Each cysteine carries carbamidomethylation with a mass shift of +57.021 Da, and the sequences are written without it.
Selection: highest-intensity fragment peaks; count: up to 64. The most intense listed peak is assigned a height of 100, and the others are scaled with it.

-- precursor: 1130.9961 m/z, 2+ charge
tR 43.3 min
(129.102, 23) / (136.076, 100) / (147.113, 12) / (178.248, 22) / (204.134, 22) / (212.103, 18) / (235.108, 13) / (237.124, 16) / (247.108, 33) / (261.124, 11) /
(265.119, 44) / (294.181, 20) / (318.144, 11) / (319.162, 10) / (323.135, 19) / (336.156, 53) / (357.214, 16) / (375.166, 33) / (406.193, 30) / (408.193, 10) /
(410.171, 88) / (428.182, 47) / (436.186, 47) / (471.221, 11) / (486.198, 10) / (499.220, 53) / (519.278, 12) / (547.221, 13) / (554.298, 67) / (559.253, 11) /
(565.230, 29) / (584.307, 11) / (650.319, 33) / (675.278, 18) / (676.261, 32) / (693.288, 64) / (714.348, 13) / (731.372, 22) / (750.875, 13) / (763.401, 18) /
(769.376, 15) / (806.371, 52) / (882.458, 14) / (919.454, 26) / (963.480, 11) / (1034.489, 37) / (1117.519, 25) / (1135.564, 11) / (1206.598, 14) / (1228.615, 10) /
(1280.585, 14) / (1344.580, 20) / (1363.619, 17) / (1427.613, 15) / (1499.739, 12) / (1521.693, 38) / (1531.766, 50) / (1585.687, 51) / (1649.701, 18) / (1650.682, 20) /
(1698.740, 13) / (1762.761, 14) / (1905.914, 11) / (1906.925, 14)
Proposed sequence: YTYAIGTM(ox)YM(ox)DIIQECEK (99%)
Modifications: oxidation on M8 and oxidation on M10
Calculated mass: 2259.9738 Da
Mass error: +1.7 ppm
Intensity explained: 59%
Bonds covered: 12 of 17
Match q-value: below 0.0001
Neutral mass: 2259.978 Da
Order taken from the database: Y1-T2, G6-M8, Y9-M10, C16-E17
Peak identities: 129.102 y1-H2O, 136.076 Imm-Y, 147.113 y1, 235.108 int(YA), 237.124 a2, 247.108 b2-H2O, 265.119 b2, 318.144 int(TYA-H2O), 336.156 int(TYA), 410.171 b3-H2O, 428.182 b3, 436.186 y3, 471.221 a4, 499.220 b4, 547.221 y4-H2O, 565.230 y4, 675.278 y5-H2O, 676.261 y5-NH3, 693.288 y5, 806.371 y6, 919.454 y7, 1034.489 y8, 1117.519 y9-CH4SO, 1280.585 y10-CH4SO, 1344.580 y10, 1427.613 y11-CH4SO, 1585.687 y13-CH4SO, 1649.701 y13, 1762.761 y14
Likely co-fragmented peptide: KVEPNYPVEATAAEIMLSDGK [z=2] - 204.134 y2, 319.162 y3, 357.214 b3, 406.193 y4, 519.278 y5, 650.319 y6, 731.372 b6, 763.401 y7, 963.480 y9, 1135.564 y11, 1206.598 y12, 1228.615 b11, 1499.739 b14, 1531.766 y15

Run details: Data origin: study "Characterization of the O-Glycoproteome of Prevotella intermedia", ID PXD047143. Origin (species): Prevotella intermedia ATCC 25611 = DSM 20706. Conditions of this sample: strain: ATCC 25611. The peptides result from digestion with trypsin. These spectra were measured on Orbitrap Fusion Lumos.